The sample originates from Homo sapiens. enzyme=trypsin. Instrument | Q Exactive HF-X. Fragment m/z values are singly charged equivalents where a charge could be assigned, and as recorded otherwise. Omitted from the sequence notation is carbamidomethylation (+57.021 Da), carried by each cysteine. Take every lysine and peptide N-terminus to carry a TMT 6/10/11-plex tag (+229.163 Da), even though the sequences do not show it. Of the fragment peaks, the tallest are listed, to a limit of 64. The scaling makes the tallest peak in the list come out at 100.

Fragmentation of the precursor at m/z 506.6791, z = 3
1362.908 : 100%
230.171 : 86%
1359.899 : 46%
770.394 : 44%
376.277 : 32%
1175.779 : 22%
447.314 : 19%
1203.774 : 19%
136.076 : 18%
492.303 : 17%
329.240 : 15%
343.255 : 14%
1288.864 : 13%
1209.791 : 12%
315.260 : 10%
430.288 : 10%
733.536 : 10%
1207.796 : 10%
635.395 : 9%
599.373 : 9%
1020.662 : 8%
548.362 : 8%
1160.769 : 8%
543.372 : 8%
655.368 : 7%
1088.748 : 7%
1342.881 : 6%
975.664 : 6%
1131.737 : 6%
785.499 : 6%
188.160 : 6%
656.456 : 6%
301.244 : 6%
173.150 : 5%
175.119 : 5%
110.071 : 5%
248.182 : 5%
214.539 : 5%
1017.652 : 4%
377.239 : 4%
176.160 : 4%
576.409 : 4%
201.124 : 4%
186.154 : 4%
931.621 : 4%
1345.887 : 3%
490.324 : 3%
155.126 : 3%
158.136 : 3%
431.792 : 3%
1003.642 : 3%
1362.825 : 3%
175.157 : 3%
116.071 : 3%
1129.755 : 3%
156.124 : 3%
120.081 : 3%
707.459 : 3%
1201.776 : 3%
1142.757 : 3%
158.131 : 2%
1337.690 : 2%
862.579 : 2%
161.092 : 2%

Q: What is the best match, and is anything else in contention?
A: LSLLEKK (prob. 0.99)

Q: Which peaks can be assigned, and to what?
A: 376.277 -> y1 | 733.536 -> y2 | 862.579 -> y3 | 431.792 -> y3^2 | 975.664 -> y4 | 1088.748 -> y5 | 1175.779 -> y6 | 343.255 -> b1 | 430.288 -> b2 | 543.372 -> b3 | 656.456 -> b4 | 785.499 -> b5 | 1142.757 -> b6 | 315.260 -> a1 | 230.171 -> cleaved tag

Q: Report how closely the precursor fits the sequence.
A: The calculated m/z is 506.6793, so the error is -0.4 ppm.

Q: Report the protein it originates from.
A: Dynactin subunit 1 (DCTN1, Q14203), residues 973 to 979.